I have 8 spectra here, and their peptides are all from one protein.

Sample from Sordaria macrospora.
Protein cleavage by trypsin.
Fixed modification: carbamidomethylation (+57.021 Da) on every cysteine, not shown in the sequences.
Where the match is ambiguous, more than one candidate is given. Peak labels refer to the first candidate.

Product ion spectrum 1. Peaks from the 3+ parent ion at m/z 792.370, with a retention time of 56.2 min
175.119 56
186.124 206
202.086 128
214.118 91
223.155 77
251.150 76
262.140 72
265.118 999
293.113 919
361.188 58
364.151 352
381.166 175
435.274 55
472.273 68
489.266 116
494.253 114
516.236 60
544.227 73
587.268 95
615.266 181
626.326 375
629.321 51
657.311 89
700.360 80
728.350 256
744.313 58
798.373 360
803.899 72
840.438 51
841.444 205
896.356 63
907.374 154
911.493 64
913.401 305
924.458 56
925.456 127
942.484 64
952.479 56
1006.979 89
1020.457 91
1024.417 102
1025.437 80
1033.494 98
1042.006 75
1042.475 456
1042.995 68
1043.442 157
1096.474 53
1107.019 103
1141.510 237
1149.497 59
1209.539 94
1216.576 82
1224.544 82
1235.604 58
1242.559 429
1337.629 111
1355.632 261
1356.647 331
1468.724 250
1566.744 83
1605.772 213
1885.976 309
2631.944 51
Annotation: [(262.140, "y2"), (489.266, "y4"), (626.326, "y5"), (798.373, "y7"), (913.401, "y8"), (1141.510, "y10"), (1242.559, "y11"), (1355.632, "y12"), (1468.724, "y13"), (1605.772, "y14"), (1042.006, "y18^2"), (293.113, "b2"), (364.151, "b3"), (907.374, "b7"), (1020.457, "b8"), (1224.544, "y11-18"), (1337.629, "y12-18"), (1216.576, "b10-18"), (265.118, "a2"), (223.155, "HI-28 internal"), (251.150, "HI internal"), (381.166, "GWH internal"), (494.253, "GWHI internal"), (544.227, "YGWH internal"), (1356.647, "y12 M+1")]
Candidate: YEAYGWHILTVEDGDHNLDK
Posterior probability: 99%
Lower-ranked matches: none found

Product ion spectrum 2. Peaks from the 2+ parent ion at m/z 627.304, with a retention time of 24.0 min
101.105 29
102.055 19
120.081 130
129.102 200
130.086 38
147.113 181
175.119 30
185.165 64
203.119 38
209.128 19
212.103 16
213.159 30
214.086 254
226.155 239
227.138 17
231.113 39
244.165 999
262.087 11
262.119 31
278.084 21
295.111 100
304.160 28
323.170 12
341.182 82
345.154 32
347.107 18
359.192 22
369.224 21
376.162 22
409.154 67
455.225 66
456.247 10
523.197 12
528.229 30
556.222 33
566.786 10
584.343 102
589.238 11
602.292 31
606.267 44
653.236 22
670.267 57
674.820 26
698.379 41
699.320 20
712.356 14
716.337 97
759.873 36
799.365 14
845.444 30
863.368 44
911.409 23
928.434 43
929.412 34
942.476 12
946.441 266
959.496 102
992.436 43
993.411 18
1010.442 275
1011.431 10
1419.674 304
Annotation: [(147.113, "y1"), (244.165, "y2"), (359.192, "y3"), (584.343, "y5"), (698.379, "y6"), (845.444, "y7"), (959.496, "y8"), (295.111, "b2"), (409.154, "b3"), (556.222, "b4"), (670.267, "b5"), (1010.442, "b8"), (129.102, "y1-18"), (130.086, "y1-17"), (226.155, "y2-18"), (227.138, "y2-17"), (341.182, "y3-18"), (942.476, "y8-17"), (231.113, "b2-64"), (345.154, "b3-64"), (606.267, "b5-64"), (653.236, "b5-17"), (946.441, "b8-64"), (992.436, "b8-18"), (993.411, "b8-17"), (528.229, "a4"), (212.103, "NP internal"), (262.087, "M(ox)N internal"), (262.119, "NF internal"), (376.162, "NFN internal"), (455.225, "NPKD internal"), (523.197, "M(ox)NFN internal"), (120.081, "immonium F")]
Candidate: FM(ox)NFNPKDPK
Posterior probability: 99%
Lower-ranked matches: none found

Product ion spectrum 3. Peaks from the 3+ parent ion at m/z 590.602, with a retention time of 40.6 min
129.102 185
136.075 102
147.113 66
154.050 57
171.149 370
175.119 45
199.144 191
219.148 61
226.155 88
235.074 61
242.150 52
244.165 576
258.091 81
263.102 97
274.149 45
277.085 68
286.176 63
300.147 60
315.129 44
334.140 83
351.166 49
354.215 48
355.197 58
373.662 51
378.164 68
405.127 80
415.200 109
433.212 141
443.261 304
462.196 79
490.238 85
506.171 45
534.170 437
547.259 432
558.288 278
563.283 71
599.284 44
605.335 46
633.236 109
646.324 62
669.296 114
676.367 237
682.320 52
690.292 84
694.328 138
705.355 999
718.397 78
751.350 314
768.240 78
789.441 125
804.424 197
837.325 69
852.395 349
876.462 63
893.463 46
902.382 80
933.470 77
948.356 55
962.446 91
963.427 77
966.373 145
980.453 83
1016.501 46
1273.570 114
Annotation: [(147.113, "y1"), (244.165, "y2"), (443.261, "y4"), (558.288, "y5"), (705.355, "y6"), (804.424, "y7"), (933.470, "y8"), (669.296, "y11^2"), (199.144, "b2"), (286.176, "b3"), (433.212, "b4"), (690.292, "b6"), (837.325, "b7"), (966.373, "b8"), (129.102, "y1-18"), (226.155, "y2-18"), (354.215, "y3-18"), (355.197, "y3-17"), (1016.501, "y9-64"), (415.200, "b4-18"), (948.356, "b8-18"), (171.149, "a2"), (235.074, "SM(ox) internal"), (258.091, "PC internal"), (263.102, "FD internal"), (277.085, "M(ox)E internal"), (315.129, "DAQ internal"), (334.140, "VSM(ox) internal"), (405.127, "M(ox)PC internal"), (462.196, "FDAQ internal"), (534.170, "PCM(ox)E internal"), (633.236, "PCM(ox)EV internal")]
Candidate: VVSM(ox)PCM(ox)EVFDAQPK
Posterior probability: 99%
Lower-ranked matches: none found

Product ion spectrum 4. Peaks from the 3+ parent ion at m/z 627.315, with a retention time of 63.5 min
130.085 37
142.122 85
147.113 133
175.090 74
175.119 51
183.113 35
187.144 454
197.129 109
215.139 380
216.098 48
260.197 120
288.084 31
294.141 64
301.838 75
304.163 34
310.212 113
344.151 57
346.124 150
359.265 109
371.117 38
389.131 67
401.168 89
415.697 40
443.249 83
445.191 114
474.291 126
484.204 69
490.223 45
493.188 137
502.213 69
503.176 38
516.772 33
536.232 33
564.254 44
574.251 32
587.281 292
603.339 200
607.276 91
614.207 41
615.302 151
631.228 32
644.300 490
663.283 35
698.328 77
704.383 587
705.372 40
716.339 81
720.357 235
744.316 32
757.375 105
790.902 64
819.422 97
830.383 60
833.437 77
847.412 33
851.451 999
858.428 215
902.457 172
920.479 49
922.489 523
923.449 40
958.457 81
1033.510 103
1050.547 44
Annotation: [(147.113, "y1"), (260.197, "y2"), (359.265, "y3"), (474.291, "y4"), (603.339, "y5"), (704.383, "y6"), (851.451, "y7"), (922.489, "y8"), (1050.547, "y9"), (215.139, "b2"), (443.249, "b4"), (615.302, "b6"), (716.339, "b7"), (830.383, "b8"), (130.085, "y1-17"), (833.437, "y7-18"), (1033.510, "y9-17"), (516.772, "y9-18^2"), (197.129, "b2-18"), (310.212, "b3-18"), (698.328, "b7-18"), (187.144, "a2"), (216.098, "TN internal"), (288.084, "DGD internal"), (346.124, "TED internal"), (389.131, "DGDT internal"), (401.168, "IDGD internal"), (445.191, "TEDV internal")]
Candidate: ITIDGDTNQAFTEDVLK
Posterior probability: 99%
Lower-ranked matches: none found
Apparently also in the isolation window: AMPPPEDALVTLGPGEER (3+), giving y1 175.119, y2 304.163, y4 490.223, y5 587.281, y6 644.300, y8 858.428

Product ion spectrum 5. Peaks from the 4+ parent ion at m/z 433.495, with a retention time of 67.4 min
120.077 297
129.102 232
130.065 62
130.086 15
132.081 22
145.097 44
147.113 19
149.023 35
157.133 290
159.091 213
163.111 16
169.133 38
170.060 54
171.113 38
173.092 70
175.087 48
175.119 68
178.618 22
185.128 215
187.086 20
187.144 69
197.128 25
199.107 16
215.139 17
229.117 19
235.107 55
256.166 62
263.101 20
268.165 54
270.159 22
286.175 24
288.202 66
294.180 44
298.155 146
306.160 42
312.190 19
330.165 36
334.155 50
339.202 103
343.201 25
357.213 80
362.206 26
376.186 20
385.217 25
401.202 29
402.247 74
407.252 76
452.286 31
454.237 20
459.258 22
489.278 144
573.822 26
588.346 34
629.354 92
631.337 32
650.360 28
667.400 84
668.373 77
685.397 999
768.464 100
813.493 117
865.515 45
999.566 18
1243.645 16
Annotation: [(175.119, "y1"), (288.202, "y2"), (402.247, "y3"), (489.278, "y4"), (588.346, "y5"), (685.397, "y6"), (343.201, "y6^2"), (813.493, "y7"), (407.252, "y7^2"), (999.566, "y8"), (573.822, "y9^2"), (631.337, "y10^2"), (185.128, "b2"), (256.166, "b3"), (357.213, "b4"), (385.217, "y3-17"), (668.373, "y6-17"), (1243.645, "y10-18"), (339.202, "b4-18"), (452.286, "b5-18"), (157.133, "a2"), (145.097, "AT-28 internal"), (169.133, "PV-28 internal"), (173.092, "AT internal"), (187.144, "TI-28 internal"), (197.128, "PV internal"), (215.139, "TI internal"), (229.117, "ID internal"), (235.107, "DF-28 internal"), (263.101, "DF internal"), (268.165, "LAT-18 internal"), (286.175, "LAT internal"), (306.160, "FW-28 internal"), (330.165, "TID internal"), (334.155, "FW internal"), (376.186, "IDF internal"), (401.202, "ATID internal"), (159.091, "immonium W")]
Candidate: ALATIDFWKPVSNIR
Posterior probability: 99%
Lower-ranked matches: none found

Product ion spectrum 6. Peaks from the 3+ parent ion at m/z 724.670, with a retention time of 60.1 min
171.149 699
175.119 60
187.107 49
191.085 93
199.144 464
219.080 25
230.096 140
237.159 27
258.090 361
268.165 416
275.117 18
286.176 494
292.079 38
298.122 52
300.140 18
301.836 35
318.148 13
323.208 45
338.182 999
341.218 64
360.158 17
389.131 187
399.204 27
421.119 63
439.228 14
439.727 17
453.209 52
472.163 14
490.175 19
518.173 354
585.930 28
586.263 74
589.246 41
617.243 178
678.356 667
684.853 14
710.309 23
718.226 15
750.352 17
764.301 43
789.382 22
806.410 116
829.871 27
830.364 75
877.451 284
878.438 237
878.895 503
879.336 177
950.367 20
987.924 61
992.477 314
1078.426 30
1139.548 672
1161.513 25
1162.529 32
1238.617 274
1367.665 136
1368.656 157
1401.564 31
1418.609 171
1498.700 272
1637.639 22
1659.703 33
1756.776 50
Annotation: [(175.119, "y1"), (338.182, "y2"), (453.209, "y3"), (678.356, "y5"), (806.410, "y6"), (877.451, "y7"), (439.228, "y7^2"), (992.477, "y8"), (1139.548, "y9"), (1238.617, "y10"), (1367.665, "y11"), (1498.700, "y12"), (829.871, "y13^2"), (199.144, "b2"), (286.176, "b3"), (789.382, "y6-17"), (268.165, "b3-18"), (399.204, "b4-18"), (171.149, "a2"), (187.107, "VS internal"), (191.085, "SM-28 internal"), (219.080, "SM internal"), (230.096, "PC-28 internal"), (258.090, "PC internal"), (292.079, "CM internal"), (300.140, "VSM-18 internal"), (318.148, "VSM internal"), (360.158, "MEV internal"), (389.131, "MPC internal"), (421.119, "CME internal"), (518.173, "PCME internal"), (617.243, "PCMEV internal")]
Candidate: VVSMPCMEVFDAQPKDYR
Posterior probability: 99%
Lower-ranked matches: none found

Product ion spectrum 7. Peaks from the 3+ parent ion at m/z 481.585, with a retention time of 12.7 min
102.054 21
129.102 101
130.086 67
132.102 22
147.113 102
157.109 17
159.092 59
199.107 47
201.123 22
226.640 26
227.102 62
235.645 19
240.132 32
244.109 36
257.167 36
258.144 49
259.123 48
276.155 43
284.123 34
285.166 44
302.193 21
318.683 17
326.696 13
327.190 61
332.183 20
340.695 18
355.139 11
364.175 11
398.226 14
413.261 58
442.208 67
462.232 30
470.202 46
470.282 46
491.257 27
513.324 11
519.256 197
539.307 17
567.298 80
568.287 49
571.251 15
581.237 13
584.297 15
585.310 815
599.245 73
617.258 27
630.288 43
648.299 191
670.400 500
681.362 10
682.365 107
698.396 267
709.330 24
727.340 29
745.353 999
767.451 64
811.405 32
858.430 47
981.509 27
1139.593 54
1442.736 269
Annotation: [(147.113, "y1"), (276.155, "y2"), (462.232, "y3"), (519.256, "y4"), (648.299, "y5"), (745.353, "y6"), (858.430, "y7"), (285.166, "b2"), (413.261, "b3"), (470.282, "b4"), (235.645, "b4^2"), (585.310, "b5"), (698.396, "b6"), (398.226, "b7^2"), (981.509, "b9"), (491.257, "b9^2"), (584.297, "b10^2"), (129.102, "y1-18"), (130.086, "y1-17"), (258.144, "y2-18"), (630.288, "y5-18"), (727.340, "y6-18"), (364.175, "y6-18^2"), (226.640, "b4-18^2"), (567.298, "b5-18"), (568.287, "b5-17"), (681.362, "b6-17"), (340.695, "b6-18^2"), (670.400, "a6"), (1442.736, "parent"), (199.107, "PE-28 internal"), (227.102, "PE internal"), (244.109, "GW internal"), (284.123, "PEG internal"), (470.202, "PEGW internal"), (599.245, "PEGWE internal"), (102.054, "immonium E"), (159.092, "immonium W")]
Candidate: RQKGDLPEGWEK
Posterior probability: 99%
Lower-ranked matches: none found

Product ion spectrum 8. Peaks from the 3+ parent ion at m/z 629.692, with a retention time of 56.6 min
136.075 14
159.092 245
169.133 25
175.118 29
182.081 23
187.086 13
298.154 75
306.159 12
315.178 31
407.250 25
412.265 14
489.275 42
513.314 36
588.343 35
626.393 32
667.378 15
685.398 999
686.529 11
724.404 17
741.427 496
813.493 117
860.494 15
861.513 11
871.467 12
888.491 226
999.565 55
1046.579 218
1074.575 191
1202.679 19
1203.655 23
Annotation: [(175.118, "y1"), (489.275, "y4"), (588.343, "y5"), (685.398, "y6"), (813.493, "y7"), (407.250, "y7^2"), (999.565, "y8"), (412.265, "b4"), (513.314, "b5"), (626.393, "b6"), (741.427, "b7"), (888.491, "b8"), (1074.575, "b9"), (1202.679, "b10"), (667.378, "y6-18"), (724.404, "b7-17"), (871.467, "b8-17"), (860.494, "a8"), (1046.579, "a9"), (315.178, "WK internal"), (159.092, "immonium W")]
Candidate: RALATIDFWKPVSNIR
Posterior probability: 99%
Lower-ranked matches: none found

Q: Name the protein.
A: Transketolase (SMACR_04018, A0A8S8ZPE7).

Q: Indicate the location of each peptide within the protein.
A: FMNFNPKDPK (48-57), ITIDGDTNQAFTEDVLK (191-207), YEAYGWHILTVEDGDHNLDK (209-228), RQKGDLPEGWEK (334-345), VVSMPCMEVFDAQPK (586-600), VVSMPCMEVFDAQPKDYR (586-603), RALATIDFWKPVSNIR (660-675), ALATIDFWKPVSNIR (661-675).

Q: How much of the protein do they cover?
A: 14% of the sequence (93 out of 686 residues).